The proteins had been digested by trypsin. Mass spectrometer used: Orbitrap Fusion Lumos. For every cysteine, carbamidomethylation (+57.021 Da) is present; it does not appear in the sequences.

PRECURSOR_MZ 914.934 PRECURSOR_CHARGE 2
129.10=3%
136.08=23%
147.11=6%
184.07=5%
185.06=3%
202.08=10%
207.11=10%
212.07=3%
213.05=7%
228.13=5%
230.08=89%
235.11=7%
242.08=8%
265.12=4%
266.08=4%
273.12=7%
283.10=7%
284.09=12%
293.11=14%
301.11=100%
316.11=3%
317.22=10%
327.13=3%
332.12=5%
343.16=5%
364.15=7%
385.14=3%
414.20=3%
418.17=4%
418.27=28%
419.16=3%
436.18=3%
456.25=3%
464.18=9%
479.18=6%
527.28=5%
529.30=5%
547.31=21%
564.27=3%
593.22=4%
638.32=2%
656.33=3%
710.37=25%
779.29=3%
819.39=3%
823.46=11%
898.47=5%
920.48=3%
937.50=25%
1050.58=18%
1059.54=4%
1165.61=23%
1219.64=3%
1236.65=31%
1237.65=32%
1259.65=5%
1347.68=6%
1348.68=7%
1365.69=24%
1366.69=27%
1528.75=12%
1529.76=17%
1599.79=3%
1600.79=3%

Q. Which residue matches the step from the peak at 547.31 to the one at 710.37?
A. Observed difference: 163.06. Matching residue: tyrosine (Y). Residue mass: 163.06.

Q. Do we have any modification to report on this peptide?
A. No reportable modification.

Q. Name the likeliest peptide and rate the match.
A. NDAYEADINLYETGLK 99%

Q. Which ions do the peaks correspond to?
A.
- y1-H2O, 129.10
- immonium Y, 136.08
- y1, 147.11
- a2, 202.08
- internal AY-CO, 207.11
- b2-H2O, 212.07
- b2-NH3, 213.05
- internal IN, 228.13
- b2, 230.08
- internal AY, 235.11
- internal YE-CO, 265.12
- a3, 273.12
- b3-H2O, 283.10
- b3-NH3, 284.09
- internal YE, 293.11
- b3, 301.11
- internal EAD, 316.11
- y3, 317.22
- internal DIN, 343.16
- internal AYE, 364.15
- internal ADIN, 414.20
- y4, 418.27
- a4, 436.18
- internal DINL, 456.25
- b4, 464.18
- internal DAYE, 479.18
- y5-H2O, 529.30
- y5, 547.31
- b5, 593.22
- y6, 710.37
- b7, 779.29
- y7, 823.46
- y8-NH3, 920.48
- y8, 937.50
- y9, 1050.58
- y10, 1165.61
- y11, 1236.65
- y11 13C, 1237.65
- y12-H2O, 1347.68
- y12-H2O 13C, 1348.68
- y12, 1365.69
- y12 13C, 1366.69
- y13, 1528.75
- y13 13C, 1529.76
- y14, 1599.79
- y14 13C, 1600.79

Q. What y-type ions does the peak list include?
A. y1, y3, y4, y5, y6, y7, y8, y9, y10, y11, y12, y13 and y14.